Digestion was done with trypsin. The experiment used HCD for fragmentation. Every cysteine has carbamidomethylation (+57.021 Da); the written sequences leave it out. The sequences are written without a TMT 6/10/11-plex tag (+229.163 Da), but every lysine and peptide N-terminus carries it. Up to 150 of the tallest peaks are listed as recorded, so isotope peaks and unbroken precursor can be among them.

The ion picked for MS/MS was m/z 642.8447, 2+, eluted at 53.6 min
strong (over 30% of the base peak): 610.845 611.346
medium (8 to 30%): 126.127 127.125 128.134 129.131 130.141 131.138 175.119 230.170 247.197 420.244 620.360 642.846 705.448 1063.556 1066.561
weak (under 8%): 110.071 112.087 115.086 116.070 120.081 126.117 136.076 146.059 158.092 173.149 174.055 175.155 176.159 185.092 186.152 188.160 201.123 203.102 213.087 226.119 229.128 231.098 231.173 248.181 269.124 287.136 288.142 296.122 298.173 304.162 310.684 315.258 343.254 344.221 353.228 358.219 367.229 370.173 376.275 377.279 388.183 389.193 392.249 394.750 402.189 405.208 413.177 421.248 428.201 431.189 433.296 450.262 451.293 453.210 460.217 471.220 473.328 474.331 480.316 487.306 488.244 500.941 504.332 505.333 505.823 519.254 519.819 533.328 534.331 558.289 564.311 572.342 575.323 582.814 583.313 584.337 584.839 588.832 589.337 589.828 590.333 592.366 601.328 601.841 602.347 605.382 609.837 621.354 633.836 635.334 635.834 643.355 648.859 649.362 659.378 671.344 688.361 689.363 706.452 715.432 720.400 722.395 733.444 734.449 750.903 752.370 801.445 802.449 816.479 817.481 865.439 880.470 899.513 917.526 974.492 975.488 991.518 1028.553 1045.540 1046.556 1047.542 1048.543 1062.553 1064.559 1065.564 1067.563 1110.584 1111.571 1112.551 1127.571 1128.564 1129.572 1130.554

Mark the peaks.
112.087 imm(R-NH3), 126.117 reporter, 126.127 reporter, 127.125 reporter, 128.134 reporter, 129.131 reporter, 130.141 reporter, 131.138 reporter, 158.092 y1-NH3, 175.119 y1, 230.170 intact tag, 231.173 intact tag isotope, 287.136 y2-NH3, 288.142 y2-NH3 isotope, 304.162 y2, 388.183 y3-NH3, 392.249 a1, 405.208 y3, 420.244 b1, 421.248 b1 isotope, 488.244 y4-CH4SO, 505.333 a2, 533.328 b2, 534.331 b2 isotope, 592.366 a3, 601.328 y5-CH4SO, 602.347 b3-H2O, 610.845 prec-CH4SO++, 611.346 prec-CH4SO++ isotope, 620.360 b3, 633.836 prec-H2O++, 642.846 prec++, 688.361 y6-CH4SO, 689.363 y6-CH4SO isotope, 705.448 a4, 706.452 a4 isotope, 715.432 b4-H2O, 733.444 b4, 734.449 b4 isotope, 801.445 y7-CH4SO, 802.449 y7-CH4SO isotope, 816.479 b5-CH4SO, 817.481 b5-CH4SO isotope, 865.439 y7, 917.526 b6-CH4SO

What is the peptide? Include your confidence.
W[Trp->Kynurenin]ISIM[Oxidation]TER - 0.90

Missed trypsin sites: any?
No missed sites.

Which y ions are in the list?
y1, y2, y3 and y7.